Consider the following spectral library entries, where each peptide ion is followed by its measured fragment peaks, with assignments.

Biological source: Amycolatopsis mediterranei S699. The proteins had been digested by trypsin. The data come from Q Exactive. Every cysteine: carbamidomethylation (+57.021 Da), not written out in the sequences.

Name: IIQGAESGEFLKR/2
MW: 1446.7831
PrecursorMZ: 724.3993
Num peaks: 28
101.071 348 immonium Q
129.102 76
133.085 61
136.076 73
175.119 401 y1
183.148 58
186.086 77 int QG
199.180 708 a2
200.103 71
210.024 267
227.175 239 b2
242.149 95 int IQ
257.124 77 int QGA
355.234 102 b3
547.284 80 y10²⁺
563.356 77 y4
602.310 554 y11-H2O²⁺
602.803 975 y11-NH3²⁺
611.313 408 y11²⁺
667.853 117 y12²⁺
749.429 109 y6
821.373 67
836.461 514 y7
965.495 384 y8
1036.526 224 y9
1093.556 999 y10
1204.571 227
1221.617 590 y11
Probability: 0.99

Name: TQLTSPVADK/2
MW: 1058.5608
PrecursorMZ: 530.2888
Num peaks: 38
74.061 530 a1
84.045 156 immonium Q-NH3
84.081 113 immonium K-NH3
86.097 663 immonium L/I
92.017 92
102.055 121
115.123 102
118.087 80
119.081 531
120.081 222
129.102 881 y1-H2O
136.076 118
147.113 133 y1
154.086 302
157.133 91
172.098 127
173.092 598
175.119 87
178.053 525
195.077 169
197.129 249
199.072 86
201.087 340
208.720 326
210.025 348
214.156 103
230.114 999 b2
233.167 130
288.194 150
303.652 111
333.176 107 y3
348.154 96
366.166 132
383.194 114 int PVAD
616.331 162 y6
717.379 473 y7
819.385 309
830.461 772 y8
Probability: 0.99

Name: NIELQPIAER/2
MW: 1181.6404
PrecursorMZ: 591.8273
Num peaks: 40
84.045 55 immonium E-H2O
84.081 40
86.097 378 immonium L/I
88.040 68
101.071 56 immonium Q
102.055 42 immonium E
110.072 108
120.081 46
129.103 68
141.102 55
143.118 53
155.118 75
159.112 45
171.113 43
175.119 151 y1
178.053 190
183.113 88
200.139 999 a2
201.124 49
209.104 64
215.138 46 int IE-CO
225.122 47 int IE-H2O
228.134 438 b2
242.150 41 int LQ
243.134 60 int IE
340.147 48 b3-NH3
357.176 277 b3
375.196 58 y3
470.258 56 b4
543.324 47
568.310 49 y5-NH3
585.334 752 y5
695.384 45
696.369 85 y6-NH3
713.394 270 y6
826.477 412 y7
861.440 38
937.515 75 y8-H2O
955.519 800 y8
1078.589 84
Probability: 0.99

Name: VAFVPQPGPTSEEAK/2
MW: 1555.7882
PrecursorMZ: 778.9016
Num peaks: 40
115.087 30
120.081 359 immonium F
143.118 32 a2
171.112 167 b2
197.129 11 int VP
198.124 51 int PQ-CO
210.025 31
218.150 29 y2
219.112 29 int AF
219.149 119 int FV-CO
226.118 327 int PQ
247.144 37 int FV
273.159 183
318.180 803 b3
325.187 14 int VPQ
346.212 11
389.254 165 a4
415.232 14 int AFVP
417.247 92 b4
458.224 51 y9²⁺
562.268 14 y11-NH3²⁺
569.254 12 int PGPTSE
570.779 139 y11²⁺
620.313 35 y12²⁺
698.295 42
761.362 41 y7
769.339 30
787.345 28
794.371 13
818.382 16 y8
897.428 36 y9-H2O
915.440 999 y9
923.404 34
994.439 30
1015.510 12
1026.476 53 y10-NH3
1105.517 29
1122.531 36 y11-H2O
1140.551 957 y11
1239.618 33 y12
Probability: 0.99